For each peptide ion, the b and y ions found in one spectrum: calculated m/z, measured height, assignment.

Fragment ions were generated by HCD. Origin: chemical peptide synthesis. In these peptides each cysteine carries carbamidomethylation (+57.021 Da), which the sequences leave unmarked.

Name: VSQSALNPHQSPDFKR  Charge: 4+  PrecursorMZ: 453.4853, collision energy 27
175.119|900 <y1>
187.108|2199 <b2>
225.645|3899 <y3^2>
303.214|500 <y2>
331.685|400 <y5^2>
338.842|300 <y8^3>
371.193|1000 <y9^3>
375.201|200 <y6^2>
402.198|200 <b4>
409.207|900 <y10^3>
439.230|300 <y7^2>
446.902|900 <y11^3>
450.282|1000 <y3>
470.581|600 <y12^3>
473.235|500 <b5>
499.592|1200 <y13^3>
507.759|4499 <y8^2>
542.278|200 <y14^3>
556.286|9999 <y9^2>
571.289|200 <y15^3>
613.307|3501 <y10^2>
669.849|4899 <y11^2>
705.368|3000 <y12^2>
748.884|9599 <y13^2>
749.394|9301 <y6>
877.453|1600 <y7>
1014.512|200 <y8>
1111.564|600 <y9>

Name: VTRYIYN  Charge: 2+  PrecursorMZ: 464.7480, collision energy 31
133.061|9999 <y1>
201.123|800 <b2>
296.124|2700 <y2>
357.224|2199 <b3>
520.288|3798 <b4>
633.372|9198 <b5>
728.373|1400 <y5>
796.435|5698 <b6>
829.420|2700 <y6>

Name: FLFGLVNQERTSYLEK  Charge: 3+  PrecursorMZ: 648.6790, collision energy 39
147.113|8402 <y1>
261.160|9999 <b2>
276.155|5000 <y2>
389.239|3618 <y3>
465.250|638 <b4>
552.303|958 <y4>
634.318|2658 <y10^2>
639.335|958 <y5>
683.852|2553 <y11^2>
740.383|1595 <y6>
768.904|2978 <y13^2>
842.439|2127 <y14^2>
896.484|1383 <y7>
1025.526|2234 <y8>
1153.585|2234 <y9>
1204.647|638 <b10>
1267.628|9252 <y10>
1366.696|2766 <y11>
1392.727|425 <b12>
1536.802|425 <y13>
1555.790|425 <b13>

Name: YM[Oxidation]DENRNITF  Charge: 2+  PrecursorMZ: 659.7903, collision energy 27
166.086|3403 <y1>
267.134|9999 <y2>
311.106|3298 <b2>
380.218|106 <y3>
413.163|213 <b6^2>
426.133|1277 <b3>
470.185|7763 <b7^2>
526.727|4467 <b8^2>
577.251|4787 <b9^2>
578.259|319 <y9^2>
650.362|638 <y5>
669.218|106 <b5>
764.405|1701 <y6>
825.320|745 <b6>
893.448|1383 <y7>
939.362|3935 <b7>
1008.474|8295 <y8>
1052.447|5746 <b8>
1153.494|851 <b9>
1155.510|958 <y9>

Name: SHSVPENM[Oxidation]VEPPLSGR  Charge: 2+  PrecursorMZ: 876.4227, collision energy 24
225.098|3000 <b2>
232.140|300 <y2>
312.130|1600 <b3>
319.172|500 <y3>
411.199|4499 <b4>
529.309|200 <y5>
558.279|200 <y10^2>
626.362|4899 <y6>
637.294|200 <b6>
671.327|2099 <y12^2>
720.861|500 <y13^2>
751.337|200 <b7>
755.405|500 <y7>
764.377|500 <y14^2>
832.907|200 <y15^2>
854.473|200 <y8>
898.372|200 <b8>
997.441|400 <b9>
1001.508|200 <y9>
1115.551|300 <y10>
1126.483|2700 <b10>
1223.536|100 <b11>
1341.647|9999 <y12>
1433.673|300 <b13>
1440.715|600 <y13>
1527.747|1300 <y14>

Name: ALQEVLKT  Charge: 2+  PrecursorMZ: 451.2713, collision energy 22
120.066|1866 <y1>
185.128|4665 <b2>
248.160|2666 <y2>
313.187|1600 <b3>
359.211|4533 <y6^2>
361.245|1333 <y3>
391.742|800 <b7^2>
415.753|1067 <y7^2>
460.313|933 <y4>
541.298|2534 <b5>
589.356|3733 <y5>
654.382|2800 <b6>
717.414|9999 <y6>
782.477|666 <b7>
830.498|400 <y7>

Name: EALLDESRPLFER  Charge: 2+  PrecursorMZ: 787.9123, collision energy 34
175.119|8446 <y1>
201.087|6723 <b2>
304.162|690 <y2>
314.171|3447 <b3>
409.238|690 <y6^2>
427.255|172 <b4>
451.230|862 <y3>
452.754|6035 <y7^2>
517.275|9999 <y8^2>
542.282|172 <b5>
564.314|345 <y4>
574.788|862 <y9^2>
631.330|862 <y10^2>
661.367|6552 <y5>
687.872|1034 <y11^2>
723.391|3447 <y12^2>
904.500|345 <y7>
914.458|1207 <b8>
1124.595|345 <b10>
1148.569|345 <y9>
1271.663|517 <b11>
1400.706|1551 <b12>

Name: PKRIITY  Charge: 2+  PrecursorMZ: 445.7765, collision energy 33
182.081|9999 <y1>
226.155|500 <b2>
248.174|800 <b4^2>
283.129|7099 <y2>
304.716|2600 <b5^2>
355.240|5200 <b6^2>
382.256|3501 <b3>
495.340|3200 <b4>
608.424|6601 <b5>
665.398|3601 <y5>
709.472|1800 <b6>
793.493|7402 <y6>

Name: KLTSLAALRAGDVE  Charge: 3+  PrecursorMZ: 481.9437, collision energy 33
148.060|8900 <y1>
242.186|1000 <b2>
247.129|500 <y2>
343.234|300 <b3>
430.266|400 <b4>
477.808|400 <b9^2>
541.838|200 <b11^2>
543.350|900 <b5>
599.351|9999 <b12^2>
614.387|500 <b6>
646.315|400 <y6>
648.885|1000 <b13^2>
685.424|300 <b7>
759.400|400 <y7>
830.437|400 <y8>
901.474|100 <y9>
1197.695|200 <b12>

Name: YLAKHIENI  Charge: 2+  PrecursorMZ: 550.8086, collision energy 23
132.102|500 <y1>
246.145|4399 <y2>
277.155|4899 <b2>
348.192|700 <b3>
363.719|300 <b6^2>
375.187|1000 <y3>
412.735|1800 <y7^2>
428.240|1200 <b7^2>
469.277|1899 <y8^2>
485.261|8300 <b8^2>
488.271|400 <y4>
613.346|600 <b5>
625.330|1300 <y5>
726.430|2199 <b6>
753.425|1700 <y6>
824.462|9999 <y7>
855.472|5800 <b7>
937.547|700 <y8>
969.515|700 <b8>

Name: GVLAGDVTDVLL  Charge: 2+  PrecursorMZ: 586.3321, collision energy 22
132.102|4699 <y1>
157.097|800 <b2>
245.186|5297 <y2>
270.181|2400 <b3>
341.218|1600 <b4>
513.267|400 <b6>
612.335|700 <b7>
713.383|500 <b8>
828.410|2500 <b9>
831.446|400 <y8>
902.483|800 <y9>
927.478|9999 <b10>
1040.562|3899 <b11>

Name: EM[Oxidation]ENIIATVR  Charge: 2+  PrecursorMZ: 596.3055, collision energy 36
175.119|1999 <y1>
274.187|700 <y2>
277.085|1200 <b2>
375.235|1899 <y3>
406.128|100 <b3>
446.272|6899 <y4>
520.171|100 <b4>
559.356|9999 <y5>
633.255|100 <b5>
672.440|3300 <y6>
786.483|3300 <y7>
915.526|5297 <y8>

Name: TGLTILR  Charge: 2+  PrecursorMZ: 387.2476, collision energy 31
159.076|2400 <b2>
175.119|2300 <y1>
272.160|700 <b3>
288.203|1300 <y2>
401.287|2600 <y3>
502.335|9999 <y4>
615.419|3601 <y5>
672.440|5200 <y6>

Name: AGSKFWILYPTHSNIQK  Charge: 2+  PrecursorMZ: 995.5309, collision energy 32
275.171|875 <y2>
344.193|1250 <b4>
491.261|4375 <b5>
502.298|875 <y4>
589.330|1625 <y5>
677.341|2876 <b6>
726.389|1750 <y6>
790.425|3625 <b7>
827.437|875 <y7>
858.449|500 <b15^2>
903.509|2250 <b8>
922.478|250 <b16^2>
924.490|9999 <y8>
1066.572|2375 <b9>
1087.553|6498 <y9>
1200.637|4875 <y10>
1313.721|2876 <y11>
1499.801|1875 <y12>